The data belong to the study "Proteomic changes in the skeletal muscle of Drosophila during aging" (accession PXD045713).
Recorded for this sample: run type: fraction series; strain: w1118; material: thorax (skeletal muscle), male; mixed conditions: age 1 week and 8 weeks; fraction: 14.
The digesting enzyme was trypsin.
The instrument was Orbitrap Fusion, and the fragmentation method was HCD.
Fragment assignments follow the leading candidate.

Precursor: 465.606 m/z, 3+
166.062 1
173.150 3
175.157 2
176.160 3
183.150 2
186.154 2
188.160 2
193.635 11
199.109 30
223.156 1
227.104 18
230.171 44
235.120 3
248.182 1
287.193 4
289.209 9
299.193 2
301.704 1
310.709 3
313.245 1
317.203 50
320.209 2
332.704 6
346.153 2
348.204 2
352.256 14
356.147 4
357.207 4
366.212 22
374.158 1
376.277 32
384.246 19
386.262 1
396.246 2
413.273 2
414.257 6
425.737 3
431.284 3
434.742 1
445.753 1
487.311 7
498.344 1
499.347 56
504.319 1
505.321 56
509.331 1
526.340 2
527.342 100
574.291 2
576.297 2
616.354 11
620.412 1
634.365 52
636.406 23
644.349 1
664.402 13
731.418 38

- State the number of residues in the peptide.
  8 residues long.

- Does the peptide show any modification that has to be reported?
  Yes, the peptide carries a TMT 6/10/11-plex tag on the N-terminus and a TMT 6/10/11-plex tag on K8.

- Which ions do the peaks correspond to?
  m/z 376.28: y1 +K[TMT6plex]
m/z 505.32: y2 +E
m/z 634.37: y3 +E
m/z 731.42: y4 +P
m/z 366.21: y4^2
m/z 434.74: y5^2 +H
m/z 317.20: b1 +[TMT6plex]-S
m/z 414.26: b2 +P
m/z 527.34: b3 +L
m/z 664.40: b4 +H
m/z 332.70: b4^2
m/z 445.75: b6^2 +PE
m/z 487.31: y2-H2O
m/z 616.35: y3-H2O
m/z 357.21: y4-H2O^2
m/z 425.74: y5-H2O^2
m/z 396.25: b2-H2O
m/z 509.33: b3-H2O
m/z 289.21: a1
m/z 386.26: a2
m/z 499.35: a3
m/z 636.41: a4
m/z 199.11: internal PE-CO
m/z 227.10: internal PE
m/z 235.12: internal HP
m/z 348.20: internal PLH
m/z 356.15: internal PEE
m/z 230.17: whole tag

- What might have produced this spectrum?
  [TMT6plex]-SPLHPEEK[TMT6plex]
Certainty: very high
Other contenders: none close

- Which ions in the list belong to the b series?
  b1, b2, b3, b4 and b6.